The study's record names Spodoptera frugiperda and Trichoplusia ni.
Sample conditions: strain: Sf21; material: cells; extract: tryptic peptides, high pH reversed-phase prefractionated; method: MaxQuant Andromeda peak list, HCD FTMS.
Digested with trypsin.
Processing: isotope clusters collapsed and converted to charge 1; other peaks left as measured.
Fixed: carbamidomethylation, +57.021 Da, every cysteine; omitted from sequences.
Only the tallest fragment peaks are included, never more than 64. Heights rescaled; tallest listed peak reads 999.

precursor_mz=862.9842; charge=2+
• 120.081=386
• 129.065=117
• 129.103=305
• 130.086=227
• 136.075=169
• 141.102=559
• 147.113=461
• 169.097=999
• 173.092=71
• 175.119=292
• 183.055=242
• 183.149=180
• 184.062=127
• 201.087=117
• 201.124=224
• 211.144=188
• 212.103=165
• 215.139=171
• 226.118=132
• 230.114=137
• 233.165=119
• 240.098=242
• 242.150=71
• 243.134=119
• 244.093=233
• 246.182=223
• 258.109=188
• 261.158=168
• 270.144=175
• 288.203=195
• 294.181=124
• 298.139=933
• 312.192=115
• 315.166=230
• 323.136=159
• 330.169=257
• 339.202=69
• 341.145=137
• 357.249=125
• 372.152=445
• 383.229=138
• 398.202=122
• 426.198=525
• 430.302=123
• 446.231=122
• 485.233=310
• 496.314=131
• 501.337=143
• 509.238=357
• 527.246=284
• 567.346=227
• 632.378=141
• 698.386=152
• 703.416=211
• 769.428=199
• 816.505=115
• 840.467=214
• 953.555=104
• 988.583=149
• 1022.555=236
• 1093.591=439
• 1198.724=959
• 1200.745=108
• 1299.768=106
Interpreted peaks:
y(1)-H2O: 129.103
y(1)-NH3: 130.086
a(2): 141.102
y(1): 147.113
b(2): 169.097
internal TA: 173.092
internal PL-CO: 183.149
internal AE: 201.087
internal PL: 211.144
internal QT-H2O: 212.103
internal LT: 215.139
internal QT: 230.114
internal EQ-H2O: 240.098
y(2): 246.182
internal EQ: 258.109
a(3): 270.144
internal TPL-H2O: 294.181
b(3): 298.139
internal TPL: 312.192
internal PLTA: 383.229
a(4): 398.202
b(4): 426.198
y(4): 430.302
internal PLTAL: 496.314
y(5): 501.337
b(5)-H2O: 509.238
b(5): 527.246
internal PLTALA: 567.346
y(6): 632.378
y(7): 703.416
y(8): 816.505
y(10): 988.583
b(10): 1022.555
b(11): 1093.591
y(12): 1198.724
y(13): 1299.768
ID: PAEQTPLTALAMAALVK [99%]
PTMs: none
Calculated monoisotopic mass: 1723.9542 Da
Share of listed intensity explained: 66%
Neutral mass: 1723.954 Da
Stretches of unproven order: P1-A2, P6-L7, T8-A9, A14-L15